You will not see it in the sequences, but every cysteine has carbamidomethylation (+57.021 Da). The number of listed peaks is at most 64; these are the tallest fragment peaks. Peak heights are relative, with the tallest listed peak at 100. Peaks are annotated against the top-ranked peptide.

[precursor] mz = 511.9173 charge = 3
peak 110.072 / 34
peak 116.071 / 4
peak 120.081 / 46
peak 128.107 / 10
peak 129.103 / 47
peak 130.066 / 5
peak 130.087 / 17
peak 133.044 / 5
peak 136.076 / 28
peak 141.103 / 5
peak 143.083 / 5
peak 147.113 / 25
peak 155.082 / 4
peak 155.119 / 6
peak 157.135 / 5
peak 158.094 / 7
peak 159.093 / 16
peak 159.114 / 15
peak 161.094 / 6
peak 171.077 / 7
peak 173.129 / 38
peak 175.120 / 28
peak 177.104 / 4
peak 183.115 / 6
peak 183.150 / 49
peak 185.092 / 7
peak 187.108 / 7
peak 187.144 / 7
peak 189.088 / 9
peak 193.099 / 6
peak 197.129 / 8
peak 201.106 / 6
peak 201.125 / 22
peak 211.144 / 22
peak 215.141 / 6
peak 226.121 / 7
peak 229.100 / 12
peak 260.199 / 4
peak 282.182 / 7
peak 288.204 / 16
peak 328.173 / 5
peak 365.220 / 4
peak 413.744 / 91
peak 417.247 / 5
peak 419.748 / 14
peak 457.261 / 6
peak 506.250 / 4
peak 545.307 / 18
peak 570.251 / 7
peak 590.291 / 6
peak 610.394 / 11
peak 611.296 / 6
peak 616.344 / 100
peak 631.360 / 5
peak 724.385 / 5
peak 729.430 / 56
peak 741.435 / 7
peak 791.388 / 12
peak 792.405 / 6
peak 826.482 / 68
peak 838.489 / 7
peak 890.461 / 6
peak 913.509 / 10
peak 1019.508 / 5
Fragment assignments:
175.12,y1
545.31,y4
158.09,y1-NH3
506.25,prec-NH3+++
Best hit: EELIQNM(+15.99)DRVDR
Certainty: 55%
Not ruled out: CAVSNDLTQQEIR (prob. 15%)
The fragments do not clearly separate these candidates.

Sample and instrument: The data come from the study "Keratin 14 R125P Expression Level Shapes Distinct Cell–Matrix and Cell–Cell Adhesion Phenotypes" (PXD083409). This one is from Homo sapiens. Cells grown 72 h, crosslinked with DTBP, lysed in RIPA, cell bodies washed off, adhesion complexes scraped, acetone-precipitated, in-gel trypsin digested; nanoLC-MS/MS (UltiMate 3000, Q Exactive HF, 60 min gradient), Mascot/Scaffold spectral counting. Proteolysis was carried out with trypsin. Instrument: Q Exactive HF.